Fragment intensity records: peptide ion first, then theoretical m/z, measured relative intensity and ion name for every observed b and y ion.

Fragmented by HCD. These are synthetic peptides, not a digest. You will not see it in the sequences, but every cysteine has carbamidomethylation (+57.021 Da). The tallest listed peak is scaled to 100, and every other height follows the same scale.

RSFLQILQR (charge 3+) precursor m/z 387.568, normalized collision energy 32
391.209 = 100 (b3)
416.262 = 88 (y3)
175.119 = 78 (y1)
504.293 = 72 (b4)
529.346 = 64 (y4)
303.178 = 35 (y2)
632.352 = 35 (b5)
244.140 = 15 (b2)
657.404 = 12 (y5)

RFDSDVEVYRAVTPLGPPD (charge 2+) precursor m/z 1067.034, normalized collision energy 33
621.263 = 100 (b5)
419.204 = 92 (b3)
328.150 = 69 (y3)
1512.806 = 46 (y14)
595.309 = 31 (y6)
903.463 = 31 (b16++)
231.098 = 23 (y2)
385.172 = 23 (y4)
849.374 = 23 (b7)
1714.865 = 23 (y16)
769.884 = 15 (b13++)
874.952 = 15 (b15++)
1000.515 = 15 (b18++)
1284.695 = 15 (y12)
304.177 = 8 (b2)
634.307 = 8 (b10++)
696.356 = 8 (y7)
948.442 = 8 (b8)
951.989 = 8 (b17++)
1185.626 = 8 (y11)

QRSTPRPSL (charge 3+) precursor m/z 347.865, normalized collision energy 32
569.341 = 100 (y5)
363.704 = 43 (b6++)
316.187 = 32 (y3)
455.746 = 28 (b8++)
132.102 = 23 (y1)
473.247 = 22 (b4)
472.288 = 20 (y4)
285.167 = 15 (b2)
219.134 = 11 (y2)
372.199 = 11 (b3)
412.230 = 9 (b7++)
457.264 = 9 (y8++)
757.420 = 6 (y7)

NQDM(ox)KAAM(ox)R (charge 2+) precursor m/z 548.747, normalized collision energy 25
854.386 = 100 (y7)
243.109 = 77 (b2)
464.229 = 73 (y4)
491.726 = 72 (y8++)
739.359 = 62 (y6)
358.136 = 55 (b3)
427.697 = 47 (y7++)
393.191 = 46 (y3)
592.324 = 34 (y5)
175.119 = 32 (y1)
370.183 = 32 (y6++)
505.171 = 20 (b4)
322.154 = 13 (y2)
633.266 = 11 (b5)
704.303 = 10 (b6)
922.376 = 10 (b8)
775.340 = 5 (b7)

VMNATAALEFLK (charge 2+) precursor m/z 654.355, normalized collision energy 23
1077.594 = 100 (y10)
892.514 = 65 (y8)
231.116 = 50 (b2)
791.466 = 43 (y7)
720.429 = 32 (y6)
963.551 = 28 (y9)
345.159 = 26 (b3)
416.196 = 25 (b4)
604.821 = 19 (y11++)
539.301 = 14 (y10++)
649.392 = 13 (y5)
536.308 = 12 (y4)
517.244 = 10 (b5)
407.265 = 9 (y3)
147.113 = 8 (y1)
1208.634 = 7 (y11)
588.281 = 6 (b6)
260.197 = 5 (y2)
659.318 = 4 (b7)
772.402 = 3 (b8)
901.445 = 3 (b9)
1048.513 = 2 (b10)
1161.597 = 2 (b11)

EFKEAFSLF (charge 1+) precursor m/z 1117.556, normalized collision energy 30
534.256 = 100 (b4)
605.293 = 79 (b5)
752.361 = 43 (b6)
405.213 = 30 (b3)
952.477 = 25 (b8)
841.445 = 24 (y7)
839.393 = 23 (b7)
277.118 = 19 (b2)
279.170 = 7 (y2)